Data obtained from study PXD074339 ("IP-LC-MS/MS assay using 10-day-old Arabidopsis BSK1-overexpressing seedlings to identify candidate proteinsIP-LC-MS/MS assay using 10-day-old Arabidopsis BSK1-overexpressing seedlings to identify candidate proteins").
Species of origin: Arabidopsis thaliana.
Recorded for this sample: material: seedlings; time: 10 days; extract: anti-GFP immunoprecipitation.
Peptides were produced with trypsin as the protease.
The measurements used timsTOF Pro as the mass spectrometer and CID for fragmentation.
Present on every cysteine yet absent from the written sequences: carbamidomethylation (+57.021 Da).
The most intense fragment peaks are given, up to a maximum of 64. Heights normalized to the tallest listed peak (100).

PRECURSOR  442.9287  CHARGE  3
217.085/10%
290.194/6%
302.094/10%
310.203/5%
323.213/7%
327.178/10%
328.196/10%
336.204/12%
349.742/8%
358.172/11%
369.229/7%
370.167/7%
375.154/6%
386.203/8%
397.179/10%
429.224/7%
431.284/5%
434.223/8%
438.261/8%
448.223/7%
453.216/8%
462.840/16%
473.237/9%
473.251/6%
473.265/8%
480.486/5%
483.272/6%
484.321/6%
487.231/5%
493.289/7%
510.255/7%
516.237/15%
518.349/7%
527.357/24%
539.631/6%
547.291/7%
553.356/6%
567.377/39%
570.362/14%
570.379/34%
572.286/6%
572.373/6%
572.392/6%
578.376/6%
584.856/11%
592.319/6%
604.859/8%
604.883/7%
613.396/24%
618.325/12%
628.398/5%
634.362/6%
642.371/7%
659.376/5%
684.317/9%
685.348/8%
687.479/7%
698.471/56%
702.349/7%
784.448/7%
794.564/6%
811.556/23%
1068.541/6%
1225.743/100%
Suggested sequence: TGDELLKKPVAR - 90%
Molecular formula: C58H103N17O18
Calculated monoisotopic mass: 1325.7667 Da
Bonds covered: 4 of 11
Precursor neutral mass: 1325.764 Da
Order not shown by the fragments: G2-L5, K8-R12
Interpreted peaks: y6++ = 349.742, b9-NH3++ = 483.272, int ELLK = 484.321, b5 = 516.237, y9-H2O++ = 518.349, y5-NH3 = 553.356, y5 = 570.379, y11-NH3++ = 604.859, y6 = 698.471, y7 = 811.556, y11 = 1225.743